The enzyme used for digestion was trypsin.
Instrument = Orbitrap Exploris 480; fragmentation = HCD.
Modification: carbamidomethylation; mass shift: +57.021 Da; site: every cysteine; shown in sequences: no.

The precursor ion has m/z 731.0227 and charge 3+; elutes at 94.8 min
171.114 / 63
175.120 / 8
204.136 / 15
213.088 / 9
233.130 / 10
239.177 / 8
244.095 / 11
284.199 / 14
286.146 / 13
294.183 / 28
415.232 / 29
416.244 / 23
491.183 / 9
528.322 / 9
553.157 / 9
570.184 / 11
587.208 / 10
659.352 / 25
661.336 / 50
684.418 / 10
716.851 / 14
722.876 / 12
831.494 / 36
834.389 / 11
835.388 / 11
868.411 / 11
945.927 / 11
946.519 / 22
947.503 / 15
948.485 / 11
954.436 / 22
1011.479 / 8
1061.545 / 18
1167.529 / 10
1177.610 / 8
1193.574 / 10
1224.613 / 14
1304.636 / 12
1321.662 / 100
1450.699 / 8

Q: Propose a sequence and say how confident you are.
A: GLLGDGNNEPYDDFRLPNGK
Probability correct: 99%

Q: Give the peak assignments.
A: 204.136 y2 | 415.232 y4 | 528.322 y5 | 684.418 y6 | 831.494 y7 | 416.244 y7²⁺ | 946.519 y8 | 1061.545 y9 | 1224.613 y10 | 1321.662 y11 | 661.336 y11²⁺ | 1450.699 y12 | 868.411 y15²⁺ | 954.436 y17²⁺ | 171.114 b2 | 284.199 b3 | 1304.636 y11-NH3 | 716.851 y12-H2O²⁺ | 945.927 y17-NH3²⁺ | 244.095 internal NE | 491.183 internal PYDD

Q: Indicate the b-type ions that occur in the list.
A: b2 and b3.

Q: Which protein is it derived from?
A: Apolipophorins (A0A8R2AHC4), residues 2872 to 2891 (shared; other genes: 2).